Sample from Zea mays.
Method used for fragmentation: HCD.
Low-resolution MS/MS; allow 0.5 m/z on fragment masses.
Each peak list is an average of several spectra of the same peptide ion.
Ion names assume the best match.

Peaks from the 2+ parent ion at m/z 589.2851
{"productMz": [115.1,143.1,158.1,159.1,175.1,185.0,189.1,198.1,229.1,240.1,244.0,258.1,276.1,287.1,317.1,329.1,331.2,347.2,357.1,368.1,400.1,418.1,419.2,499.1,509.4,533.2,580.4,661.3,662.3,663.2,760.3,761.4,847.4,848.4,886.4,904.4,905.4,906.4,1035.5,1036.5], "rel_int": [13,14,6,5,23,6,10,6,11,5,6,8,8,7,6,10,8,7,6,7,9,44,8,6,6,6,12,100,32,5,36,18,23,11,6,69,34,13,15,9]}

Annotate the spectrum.
y7 at 661.3 | y10 at 904.4 | b5 or y4 at 418.1 | y8 at 760.3 | y10 M+1 at 905.4 | y7 M+1 at 662.3 | y1 at 175.1 | y9 at 847.4 | y8 M+1 at 761.4 | y11 at 1035.5 | b2 at 143.1 | a2 at 115.1 | parent-H2O^2 at 580.4 | y9 M+1 at 848.4 | y2-NH3 at 229.1 | b5-H2O at 400.1 | y11 M+1 at 1036.5 | b4 at 331.2 | b6-H2O at 499.1 | y3 at 317.1 | y1-NH3 at 158.1 | y11-H2O^2 at 509.4 | y5 at 533.2 | y10-H2O at 886.4

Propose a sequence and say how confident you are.
AAMGSVAGDTAAR
Estimated confidence: 99%
Next best: none

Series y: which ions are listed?
y1, y3, y5, y7, y8, y9, y10 and y11.

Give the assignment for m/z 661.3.
The ion y7 gives the peak at m/z 661.3; it corresponds to the last 7 residues (AGDTAAR), charge 1+.

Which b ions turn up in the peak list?
b2 and b4.